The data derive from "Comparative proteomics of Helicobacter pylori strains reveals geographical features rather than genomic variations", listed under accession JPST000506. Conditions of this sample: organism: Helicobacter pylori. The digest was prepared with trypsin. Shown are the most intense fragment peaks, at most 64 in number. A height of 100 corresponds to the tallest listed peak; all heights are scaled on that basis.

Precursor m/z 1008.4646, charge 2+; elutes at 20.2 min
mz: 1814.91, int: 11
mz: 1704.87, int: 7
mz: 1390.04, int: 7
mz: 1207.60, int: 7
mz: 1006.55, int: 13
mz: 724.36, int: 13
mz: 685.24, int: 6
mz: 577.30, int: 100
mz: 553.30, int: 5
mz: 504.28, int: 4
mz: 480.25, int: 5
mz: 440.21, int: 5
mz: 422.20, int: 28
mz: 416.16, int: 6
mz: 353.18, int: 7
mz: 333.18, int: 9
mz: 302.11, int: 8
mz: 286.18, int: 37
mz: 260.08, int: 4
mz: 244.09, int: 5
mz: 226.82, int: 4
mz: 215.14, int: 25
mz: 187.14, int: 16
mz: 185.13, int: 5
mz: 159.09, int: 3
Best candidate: DWNEFEMGAVLFPFE(cam)K
Assignment confidence: weak
Runners-up: none found
Peak annotations:
mz: 1814.91, int: 11 ?
mz: 1704.87, int: 7 ?
mz: 1390.04, int: 7 ?
mz: 1207.60, int: 7 ?
mz: 1006.55, int: 13 ?
mz: 724.36, int: 13 y5
mz: 685.24, int: 6 ?
mz: 577.30, int: 100 y4
mz: 553.30, int: 5 ?
mz: 504.28, int: 4 y8++
mz: 480.25, int: 5 y3
mz: 440.21, int: 5 ?
mz: 422.20, int: 28 ?
mz: 416.16, int: 6 b3
mz: 353.18, int: 7 ?
mz: 333.18, int: 9 y2
mz: 302.11, int: 8 b2
mz: 286.18, int: 37 ?
mz: 260.08, int: 4 ?
mz: 244.09, int: 5 int(NE)
mz: 226.82, int: 4 ?
mz: 215.14, int: 25 ?
mz: 187.14, int: 16 ?
mz: 185.13, int: 5 ?
mz: 159.09, int: 3 immonium W